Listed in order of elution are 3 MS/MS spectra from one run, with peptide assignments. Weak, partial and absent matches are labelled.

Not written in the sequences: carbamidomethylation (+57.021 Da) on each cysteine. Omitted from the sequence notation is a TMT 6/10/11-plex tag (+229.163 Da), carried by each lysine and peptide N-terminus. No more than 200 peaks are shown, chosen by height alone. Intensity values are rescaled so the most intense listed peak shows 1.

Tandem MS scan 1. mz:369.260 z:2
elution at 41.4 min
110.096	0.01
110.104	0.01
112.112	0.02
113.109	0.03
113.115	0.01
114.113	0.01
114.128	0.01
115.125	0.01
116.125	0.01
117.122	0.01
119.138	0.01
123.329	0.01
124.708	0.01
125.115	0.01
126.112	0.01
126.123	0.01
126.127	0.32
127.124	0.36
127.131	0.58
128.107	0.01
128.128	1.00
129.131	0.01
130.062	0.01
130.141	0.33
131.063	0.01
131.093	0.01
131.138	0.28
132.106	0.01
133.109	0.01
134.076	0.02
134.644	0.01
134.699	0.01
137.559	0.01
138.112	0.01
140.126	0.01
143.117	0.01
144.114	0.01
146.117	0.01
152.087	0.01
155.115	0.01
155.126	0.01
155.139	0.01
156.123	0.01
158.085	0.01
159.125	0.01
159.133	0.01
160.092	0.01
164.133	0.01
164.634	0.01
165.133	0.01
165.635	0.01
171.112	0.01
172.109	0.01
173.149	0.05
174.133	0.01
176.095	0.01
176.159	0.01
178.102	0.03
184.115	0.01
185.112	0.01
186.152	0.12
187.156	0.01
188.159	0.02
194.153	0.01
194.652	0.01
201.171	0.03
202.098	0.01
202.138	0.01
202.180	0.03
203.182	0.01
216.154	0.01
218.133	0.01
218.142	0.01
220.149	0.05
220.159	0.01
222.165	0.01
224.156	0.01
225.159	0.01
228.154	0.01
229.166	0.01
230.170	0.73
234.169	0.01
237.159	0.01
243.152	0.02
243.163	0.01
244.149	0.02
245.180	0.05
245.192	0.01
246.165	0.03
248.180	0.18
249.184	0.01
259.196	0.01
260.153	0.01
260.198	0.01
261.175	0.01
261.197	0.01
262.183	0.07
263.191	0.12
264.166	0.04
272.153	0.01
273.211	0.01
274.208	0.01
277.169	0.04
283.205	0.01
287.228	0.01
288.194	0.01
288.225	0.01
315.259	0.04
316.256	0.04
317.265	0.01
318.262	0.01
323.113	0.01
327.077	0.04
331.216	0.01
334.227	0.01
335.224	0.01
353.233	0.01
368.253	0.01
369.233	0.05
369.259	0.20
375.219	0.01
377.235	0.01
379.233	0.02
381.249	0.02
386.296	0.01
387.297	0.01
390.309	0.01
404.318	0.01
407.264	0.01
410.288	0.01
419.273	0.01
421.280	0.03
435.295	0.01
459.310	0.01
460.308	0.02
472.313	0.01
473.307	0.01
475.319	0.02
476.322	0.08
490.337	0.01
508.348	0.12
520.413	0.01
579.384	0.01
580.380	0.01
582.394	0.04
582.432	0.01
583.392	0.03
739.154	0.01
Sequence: no confident match
Precursor neutral mass: 736.505 Da

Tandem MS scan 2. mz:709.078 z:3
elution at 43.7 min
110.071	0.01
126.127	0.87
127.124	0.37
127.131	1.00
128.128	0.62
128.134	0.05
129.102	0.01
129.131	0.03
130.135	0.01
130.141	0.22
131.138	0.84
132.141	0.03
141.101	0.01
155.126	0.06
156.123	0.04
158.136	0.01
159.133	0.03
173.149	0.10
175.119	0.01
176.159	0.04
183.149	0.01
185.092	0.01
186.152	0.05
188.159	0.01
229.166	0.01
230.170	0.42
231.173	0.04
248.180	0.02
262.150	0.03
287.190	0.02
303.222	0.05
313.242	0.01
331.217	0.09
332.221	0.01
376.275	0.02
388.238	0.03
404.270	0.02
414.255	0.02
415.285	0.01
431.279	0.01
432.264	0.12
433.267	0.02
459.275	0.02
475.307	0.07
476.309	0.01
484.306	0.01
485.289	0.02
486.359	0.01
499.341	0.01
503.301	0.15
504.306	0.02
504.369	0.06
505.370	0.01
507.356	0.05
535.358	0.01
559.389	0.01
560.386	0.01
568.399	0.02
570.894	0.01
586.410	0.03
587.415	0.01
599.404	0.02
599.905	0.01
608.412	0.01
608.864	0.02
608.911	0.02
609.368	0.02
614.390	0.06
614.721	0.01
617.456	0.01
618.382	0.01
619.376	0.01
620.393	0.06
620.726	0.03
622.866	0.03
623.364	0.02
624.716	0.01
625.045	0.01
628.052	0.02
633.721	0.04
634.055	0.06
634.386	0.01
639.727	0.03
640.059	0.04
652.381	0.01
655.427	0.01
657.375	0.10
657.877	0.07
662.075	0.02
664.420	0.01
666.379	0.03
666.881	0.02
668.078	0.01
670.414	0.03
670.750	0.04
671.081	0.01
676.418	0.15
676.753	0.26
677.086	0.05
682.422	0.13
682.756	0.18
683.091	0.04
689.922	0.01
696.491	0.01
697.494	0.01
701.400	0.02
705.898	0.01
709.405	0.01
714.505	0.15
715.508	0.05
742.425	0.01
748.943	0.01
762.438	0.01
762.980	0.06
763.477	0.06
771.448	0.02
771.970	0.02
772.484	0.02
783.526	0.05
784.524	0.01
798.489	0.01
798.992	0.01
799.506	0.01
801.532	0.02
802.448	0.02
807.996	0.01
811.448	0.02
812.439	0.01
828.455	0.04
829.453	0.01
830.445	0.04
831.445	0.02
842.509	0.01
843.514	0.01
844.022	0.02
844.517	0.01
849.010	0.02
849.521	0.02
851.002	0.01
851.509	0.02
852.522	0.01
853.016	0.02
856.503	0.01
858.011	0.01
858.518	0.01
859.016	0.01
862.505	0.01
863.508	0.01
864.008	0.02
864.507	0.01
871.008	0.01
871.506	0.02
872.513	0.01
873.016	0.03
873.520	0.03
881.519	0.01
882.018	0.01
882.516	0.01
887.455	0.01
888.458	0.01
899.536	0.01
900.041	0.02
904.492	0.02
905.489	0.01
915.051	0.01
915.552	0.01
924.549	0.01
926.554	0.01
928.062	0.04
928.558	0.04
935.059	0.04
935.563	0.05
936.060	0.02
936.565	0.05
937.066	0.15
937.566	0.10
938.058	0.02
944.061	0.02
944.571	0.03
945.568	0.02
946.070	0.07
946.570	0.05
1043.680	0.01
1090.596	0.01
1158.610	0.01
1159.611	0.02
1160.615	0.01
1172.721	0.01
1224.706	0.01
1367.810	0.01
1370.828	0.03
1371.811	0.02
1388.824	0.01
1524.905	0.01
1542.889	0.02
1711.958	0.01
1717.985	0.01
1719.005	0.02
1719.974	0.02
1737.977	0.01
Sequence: none found
Precursor neutral mass: 2124.212 Da

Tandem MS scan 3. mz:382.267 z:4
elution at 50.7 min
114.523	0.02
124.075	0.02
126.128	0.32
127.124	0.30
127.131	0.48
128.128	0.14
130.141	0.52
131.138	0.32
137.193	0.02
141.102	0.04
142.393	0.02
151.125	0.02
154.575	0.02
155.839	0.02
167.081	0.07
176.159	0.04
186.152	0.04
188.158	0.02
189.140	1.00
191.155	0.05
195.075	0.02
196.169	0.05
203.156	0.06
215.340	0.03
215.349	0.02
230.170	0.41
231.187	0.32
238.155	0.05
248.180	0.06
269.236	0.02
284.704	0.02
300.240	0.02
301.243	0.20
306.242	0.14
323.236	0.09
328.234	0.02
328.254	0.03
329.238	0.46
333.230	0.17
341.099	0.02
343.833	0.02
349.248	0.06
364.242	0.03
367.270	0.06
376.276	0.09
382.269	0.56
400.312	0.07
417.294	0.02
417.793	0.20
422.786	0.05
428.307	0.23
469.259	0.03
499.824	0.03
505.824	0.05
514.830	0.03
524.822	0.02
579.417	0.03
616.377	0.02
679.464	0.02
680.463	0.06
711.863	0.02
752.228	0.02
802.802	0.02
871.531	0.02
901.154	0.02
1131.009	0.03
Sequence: no reliable match
Precursor neutral mass: 1525.039 Da

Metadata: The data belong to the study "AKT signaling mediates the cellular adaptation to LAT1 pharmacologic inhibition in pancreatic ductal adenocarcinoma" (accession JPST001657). Organism of origin: Homo sapiens. The study asks how pancreatic cancer cells adapt to pharmacologic inhibition of the amino acid transporter LAT1. MIA PaCa-2 cells were treated with the LAT1 inhibitor JPH203, and a second experiment combined it with the AKT inhibitor MK-2206. Each experiment is one TMT-multiplexed set: the phosphoproteomics set was enriched by IMAC and run as several fractions, and the combination set was run as two runs. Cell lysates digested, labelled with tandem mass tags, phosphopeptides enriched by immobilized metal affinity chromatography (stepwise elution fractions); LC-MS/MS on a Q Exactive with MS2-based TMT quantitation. Digestion was done with trypsin. The mass spectrometer was Q Exactive.